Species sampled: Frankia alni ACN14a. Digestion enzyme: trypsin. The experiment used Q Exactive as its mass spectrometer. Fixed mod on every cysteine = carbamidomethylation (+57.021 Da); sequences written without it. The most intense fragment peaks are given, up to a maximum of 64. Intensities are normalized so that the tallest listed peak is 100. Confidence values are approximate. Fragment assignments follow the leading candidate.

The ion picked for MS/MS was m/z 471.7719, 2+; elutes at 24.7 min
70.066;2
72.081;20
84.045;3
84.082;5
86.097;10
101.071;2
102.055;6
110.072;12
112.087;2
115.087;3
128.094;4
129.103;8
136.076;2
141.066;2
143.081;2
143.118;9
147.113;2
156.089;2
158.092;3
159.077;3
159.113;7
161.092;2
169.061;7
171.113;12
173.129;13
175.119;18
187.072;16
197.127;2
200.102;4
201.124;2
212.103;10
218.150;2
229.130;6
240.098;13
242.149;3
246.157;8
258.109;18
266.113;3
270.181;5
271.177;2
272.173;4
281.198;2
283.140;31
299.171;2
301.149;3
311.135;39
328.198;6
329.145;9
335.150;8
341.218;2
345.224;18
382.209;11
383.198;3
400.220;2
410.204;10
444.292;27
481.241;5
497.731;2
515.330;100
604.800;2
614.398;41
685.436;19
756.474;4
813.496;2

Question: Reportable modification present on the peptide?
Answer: No, none.

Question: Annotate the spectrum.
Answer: y1 +R 175.119; y2 +A 246.157; y3 +V 345.224; y4 +V 444.292; y5 +A 515.330; y6 +V 614.398; y7 +A 685.436; y8 +A 756.474; y9 +G 813.496; b2 +EG 187.072; b3 +A 258.109; b4 +A 329.145; y1-NH3 158.092; y2-NH3 229.130; y3-NH3 328.198; b2-H2O 169.061; b3-H2O 240.098; b4-H2O 311.135; b5-H2O 410.204; b6-H2O 481.241; a1 102.055; a2 159.077; a4 301.149; internal-AA-CO 115.087; internal-AA 143.081; internal-AV-CO 143.118; internal-AV 171.113; internal-GAA 200.102; internal-AAV 242.149; internal-VAV 270.181; internal-GAAV 299.171; internal-AVAV 341.218; Imm-V 72.081; Imm-E-H2O 84.045; Imm-R-NH3 112.087

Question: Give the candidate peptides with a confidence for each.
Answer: EGAAVAVVAR
Confidence in the match: very strong

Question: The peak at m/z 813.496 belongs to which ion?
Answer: m/z 813.496 is labelled y9, which refers to the last 9 residues (GAAVAVVAR), charge 1+.

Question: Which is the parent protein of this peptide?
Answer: Short-chain acyl dehydrogenase (FRAAL3971, Q0RIQ4), residues 33 to 42.

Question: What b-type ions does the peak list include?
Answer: b2, b3 and b4.